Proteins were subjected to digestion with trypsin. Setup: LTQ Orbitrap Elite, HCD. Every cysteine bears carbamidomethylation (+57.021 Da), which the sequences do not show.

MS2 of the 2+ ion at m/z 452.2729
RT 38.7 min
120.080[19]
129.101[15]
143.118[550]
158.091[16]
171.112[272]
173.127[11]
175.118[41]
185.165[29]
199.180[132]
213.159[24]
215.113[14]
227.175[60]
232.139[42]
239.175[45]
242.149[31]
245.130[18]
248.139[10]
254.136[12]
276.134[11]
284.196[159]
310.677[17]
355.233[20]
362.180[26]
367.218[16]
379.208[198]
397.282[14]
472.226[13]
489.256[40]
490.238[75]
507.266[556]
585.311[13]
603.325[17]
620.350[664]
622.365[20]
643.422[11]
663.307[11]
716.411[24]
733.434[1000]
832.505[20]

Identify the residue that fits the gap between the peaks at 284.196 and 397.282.
Measured gap 113.086 versus residue mass 113.084: a match to leucine or isoleucine (L/I).

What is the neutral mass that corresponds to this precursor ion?
(m/z − 1.00728) × 2 = 902.531 Da.

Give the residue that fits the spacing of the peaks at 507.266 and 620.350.
The gap is 113.084, which matches leucine or isoleucine (L/I), residue mass 113.084.

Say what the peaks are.
y6+ 733.434; y5+ 620.350; y4+ 507.266; a2+ 143.118; b2+ 171.112; y3+ 379.208; b3+ 284.196; int(LL-CO) 199.180; y4-NH3+ 490.238; int(LL) 227.175; y2+ 232.139; y1+ 175.118; y4-H2O+ 489.256; int(LQ) 242.149; int(VL-CO) 185.165; y3-NH3+ 362.180; y6-NH3+ 716.411; int(VL) 213.159; int(LLQ) 355.233; y7+ 832.505; F immonium 120.080; y5-NH3+ 603.325; y5++ 310.677; y1-NH3+ 158.091; y6++ 367.218; b4+ 397.282; y2-NH3+ 215.113; y4++ 254.136; int(QF) 276.134; int(QF-CO) 248.139

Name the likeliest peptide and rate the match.
AVLLQFGR, probability 0.99

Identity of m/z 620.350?
The m/z 620.350 peak is y5+, meaning the last 5 residues (LQFGR), charge 1+.